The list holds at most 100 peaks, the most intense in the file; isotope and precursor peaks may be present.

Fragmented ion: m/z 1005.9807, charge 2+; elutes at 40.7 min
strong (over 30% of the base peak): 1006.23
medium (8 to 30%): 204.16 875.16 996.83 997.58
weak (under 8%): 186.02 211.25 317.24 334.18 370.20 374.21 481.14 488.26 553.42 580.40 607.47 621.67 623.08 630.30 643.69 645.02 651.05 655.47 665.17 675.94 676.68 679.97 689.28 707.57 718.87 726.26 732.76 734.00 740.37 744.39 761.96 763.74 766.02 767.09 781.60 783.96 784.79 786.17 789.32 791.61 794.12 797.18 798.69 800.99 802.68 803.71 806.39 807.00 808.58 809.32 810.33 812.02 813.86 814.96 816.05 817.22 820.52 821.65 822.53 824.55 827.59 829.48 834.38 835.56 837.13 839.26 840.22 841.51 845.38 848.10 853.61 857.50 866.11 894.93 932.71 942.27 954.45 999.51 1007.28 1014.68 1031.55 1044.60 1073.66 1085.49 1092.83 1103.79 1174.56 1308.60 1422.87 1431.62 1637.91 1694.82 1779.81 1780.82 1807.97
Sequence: FDAFVADRYSSYTNGIGK
Certainty: almost certain, 99%
Mods: none; Formula: C91H131N23O29; Mass error: -0.7 ppm; Explained intensity: 24%; Bonds covered: 11 of 17; Source protein: Xylose isomerase (xylA, B8I1T2); Neutral mass: 2009.947 Da; Order taken from the database: A6-Y9, S10-Y12, G17-K18
Marked peaks:
* 204.16 = y2
* 317.24 = y3
* 334.18 = b3
* 374.21 = y4
* 481.14 = b4
* 488.26 = y5
* 580.40 = b5
* 766.02 = y14++
* 822.53 = y8-NH3
* 848.10 = b15++
* 875.16 = y16++
* 932.71 = y17++
* 996.83 = parent-H2O++
* 1085.49 = b9
* 1422.87 = b12
* 1431.62 = y13
* 1637.91 = b14
* 1694.82 = b15
* 1807.97 = b16

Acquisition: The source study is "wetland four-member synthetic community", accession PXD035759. Experimental condition: organism: Ruminiclostridium cellulolyticum + Desulfovibrio vulgaris + Methanospirillum hungatei + Methanosaeta concilii; strain: H10 + Hildenborough + JF-1 + GP6; material: cells (quad-culture cell pellet); medium: modified VM medium with 10 g/L cellulose. Peptides were generated by digestion with trypsin. Spectra were acquired by HCD fragmentation; the instrument was LTQ Orbitrap Elite. MS2 resolution: low (0.5 m/z tolerance).